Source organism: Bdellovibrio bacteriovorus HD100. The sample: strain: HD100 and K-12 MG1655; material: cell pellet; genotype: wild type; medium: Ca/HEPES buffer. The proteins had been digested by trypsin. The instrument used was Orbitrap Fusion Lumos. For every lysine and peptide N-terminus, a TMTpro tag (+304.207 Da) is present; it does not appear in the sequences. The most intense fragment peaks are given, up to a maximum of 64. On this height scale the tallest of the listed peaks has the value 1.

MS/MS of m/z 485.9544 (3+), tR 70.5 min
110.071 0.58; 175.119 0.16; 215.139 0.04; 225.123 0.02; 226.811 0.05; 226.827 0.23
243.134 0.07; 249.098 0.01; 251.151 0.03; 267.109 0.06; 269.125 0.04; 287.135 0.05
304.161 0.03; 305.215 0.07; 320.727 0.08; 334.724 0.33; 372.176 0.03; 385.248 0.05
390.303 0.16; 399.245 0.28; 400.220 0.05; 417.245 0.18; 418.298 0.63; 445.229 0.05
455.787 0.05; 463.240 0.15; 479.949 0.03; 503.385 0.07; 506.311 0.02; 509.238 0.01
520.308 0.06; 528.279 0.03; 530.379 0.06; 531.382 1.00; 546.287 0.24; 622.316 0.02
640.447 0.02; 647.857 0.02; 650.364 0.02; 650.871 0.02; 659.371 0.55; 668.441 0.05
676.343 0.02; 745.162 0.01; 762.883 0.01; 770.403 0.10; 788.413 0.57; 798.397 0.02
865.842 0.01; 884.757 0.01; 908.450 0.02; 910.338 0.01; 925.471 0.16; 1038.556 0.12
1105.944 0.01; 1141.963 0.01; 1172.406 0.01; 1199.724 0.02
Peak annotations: 175.119 [y1 +R]; 304.161 [y2 +E]; 417.245 [y3 +L]; 546.287 [y4 +E]; 659.371 [y5 +L]; 788.413 [y6 +E]; 925.471 [y7 +H]; 463.240 [y7 2+]; 1038.556 [y8 +L]; 418.298 [b1 +I]; 531.382 [b2 +L]; 668.441 [b3 +H]; 334.724 [b3 2+]; 399.245 [b4 2+ +E]; 455.787 [b5 2+ +L]; 520.308 [b6 2+ +E]; 287.135 [y2-NH3]; 400.220 [y3-NH3]; 528.279 [y4-H2O]; 770.403 [y6-H2O]; 908.450 [y7-NH3]; 390.303 [a1]; 503.385 [a2]; 640.447 [a3]; 479.949 [prec-H2O 3+]; 215.139 [internal-EL-CO]; 225.123 [internal-EL-H2O]; 243.134 [internal-EL]; 249.098 [internal-HE-H2O]; 251.151 [internal-LH]; 267.109 [internal-HE]; 372.176 [internal-ELE]; 509.238 [internal-HELE]; 110.071 [immonium H]; 305.215 [intact tag]
Putative peptide: ILHELELER
Posterior probability: 0.99
Mods: only the fixed ones | Error: -0.3 ppm | Bonds covered: 8 of 8 | Protein match: Ribosome-binding factor A (rbfA, Q6MMS5) | Protein's organism: Bdellovibrio bacteriovorus | Measured neutral mass: 1454.841 Da